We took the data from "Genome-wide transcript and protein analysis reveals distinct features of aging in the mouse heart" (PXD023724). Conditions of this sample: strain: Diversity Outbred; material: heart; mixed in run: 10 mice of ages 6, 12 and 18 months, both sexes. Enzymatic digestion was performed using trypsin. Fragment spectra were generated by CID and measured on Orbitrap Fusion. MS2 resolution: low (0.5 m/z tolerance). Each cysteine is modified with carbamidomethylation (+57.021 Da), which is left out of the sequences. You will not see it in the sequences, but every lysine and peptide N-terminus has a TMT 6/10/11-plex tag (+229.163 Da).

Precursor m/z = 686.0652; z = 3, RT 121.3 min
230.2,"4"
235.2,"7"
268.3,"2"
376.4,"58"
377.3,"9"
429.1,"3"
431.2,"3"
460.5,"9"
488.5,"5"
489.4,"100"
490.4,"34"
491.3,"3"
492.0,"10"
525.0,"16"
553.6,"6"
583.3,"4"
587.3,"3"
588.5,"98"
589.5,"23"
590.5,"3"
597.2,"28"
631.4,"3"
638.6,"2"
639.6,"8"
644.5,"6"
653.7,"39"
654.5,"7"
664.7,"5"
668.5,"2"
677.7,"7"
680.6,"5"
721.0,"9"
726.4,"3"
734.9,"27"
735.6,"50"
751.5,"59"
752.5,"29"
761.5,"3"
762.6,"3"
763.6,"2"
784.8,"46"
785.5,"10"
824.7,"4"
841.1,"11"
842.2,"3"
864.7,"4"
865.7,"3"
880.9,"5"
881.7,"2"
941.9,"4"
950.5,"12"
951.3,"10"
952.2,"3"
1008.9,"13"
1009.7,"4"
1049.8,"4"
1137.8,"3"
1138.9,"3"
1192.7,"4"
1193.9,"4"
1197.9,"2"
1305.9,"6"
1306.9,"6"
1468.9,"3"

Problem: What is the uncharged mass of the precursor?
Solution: 2055.174 Da, found by subtracting 1.00728 from the m/z and multiplying the difference by 3.

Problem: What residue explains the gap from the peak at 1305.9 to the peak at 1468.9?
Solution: A residue mass of 163.1, that of tyrosine (Y), matches the observed gap of 163.0.

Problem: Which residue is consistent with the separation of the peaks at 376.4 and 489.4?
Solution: Observed difference: 113.0. Matching residue: leucine or isoleucine (L/I). Residue mass: 113.1.

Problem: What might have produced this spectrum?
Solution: RLGFSEEGSLYVLK - 0.99

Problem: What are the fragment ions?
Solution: 376.4 y_1, 377.3 y_1 isotope, 460.5 b_6(2+), 489.4 y_2, 490.4 y_2 isotope, 525.0 b_7(2+), 553.6 b_8(2+), 588.5 y_3, 589.5 y_3 isotope, 597.2 b_9(2+), 644.5 b_10-18(2+), 653.7 b_10(2+), 677.7 y_10(2+), 734.9 b_11(2+), 751.5 y_4, 752.5 y_4 isotope, 762.6 a_5, 784.8 b_12(2+), 841.1 b_13(2+), 864.7 y_5, 865.7 y_5 isotope, 1008.9 y_7, 1137.8 y_8, 1192.7 b_9, 1305.9 b_10, 1468.9 b_11